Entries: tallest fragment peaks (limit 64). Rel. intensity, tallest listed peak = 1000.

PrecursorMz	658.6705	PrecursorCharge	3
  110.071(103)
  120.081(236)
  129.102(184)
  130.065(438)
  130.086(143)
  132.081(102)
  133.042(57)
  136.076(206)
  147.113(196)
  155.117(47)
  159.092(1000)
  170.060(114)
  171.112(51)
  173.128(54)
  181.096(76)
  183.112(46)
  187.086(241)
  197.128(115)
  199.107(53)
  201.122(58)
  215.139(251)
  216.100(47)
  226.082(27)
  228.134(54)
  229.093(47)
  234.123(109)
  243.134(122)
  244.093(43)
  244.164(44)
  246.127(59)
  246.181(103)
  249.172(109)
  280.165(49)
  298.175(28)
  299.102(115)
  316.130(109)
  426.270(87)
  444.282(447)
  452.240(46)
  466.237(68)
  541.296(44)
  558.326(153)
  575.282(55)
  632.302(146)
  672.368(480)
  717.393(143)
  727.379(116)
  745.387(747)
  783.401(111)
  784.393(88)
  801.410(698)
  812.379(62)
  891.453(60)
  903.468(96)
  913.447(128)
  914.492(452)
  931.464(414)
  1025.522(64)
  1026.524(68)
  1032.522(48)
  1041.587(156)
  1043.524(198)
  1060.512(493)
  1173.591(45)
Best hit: [Delta:H(2)C(2)]-KGFSEGLWEIENNPTVK
Match confidence: 65%
Interpreted peaks:
147.113 → y1
246.181 → y2
444.282 → y4
558.326 → y5
672.368 → y6
801.410 → y7
914.492 → y8
1043.524 → y9
155.117 → b1
575.282 → b5
632.302 → b6
745.387 → b7
931.464 → b8
466.237 → b8²⁺
1060.512 → b9
1173.591 → b10
129.102 → y1-H2O
130.086 → y1-NH3
426.270 → y4-H2O
541.296 → y5-NH3
783.401 → y7-H2O
784.393 → y7-NH3
1025.522 → y9-H2O
727.379 → b7-H2O
913.447 → b8-H2O
717.393 → a7
903.468 → a8
171.112 → int GL
173.128 → int TV-CO
181.096 → int PT-H2O
183.112 → int TV-H2O
199.107 → int PT
201.122 → int TV
215.139 → int EI-CO
226.082 → int EN-H2O
229.093 → int NN
243.134 → int EI
244.093 → int EN
280.165 → int PTV-H2O
298.175 → int PTV
316.130 → int WE
120.081 → imm F
159.092 → imm W
1026.524 → y9-H2O isotope

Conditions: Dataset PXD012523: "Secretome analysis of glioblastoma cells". Species: Homo sapiens. The study asks which proteins glioblastoma cells secrete under hypoxia in a PERK-dependent way. Conditioned serum-free media from LN308 cells were collected after 72 h under hypoxia or normoxia, with or without the PERK inhibitor GSK2606414, and analysed by label-free shotgun proteomics. Recorded for this sample: strain: LN308 glioblastoma cell line; material: conditioned medium (secretome); medium: serum-free DMEM; extract: ethanol-precipitated proteins, tryptic digest. The digesting enzyme was trypsin. Data were collected with HCD fragmentation on Q Exactive.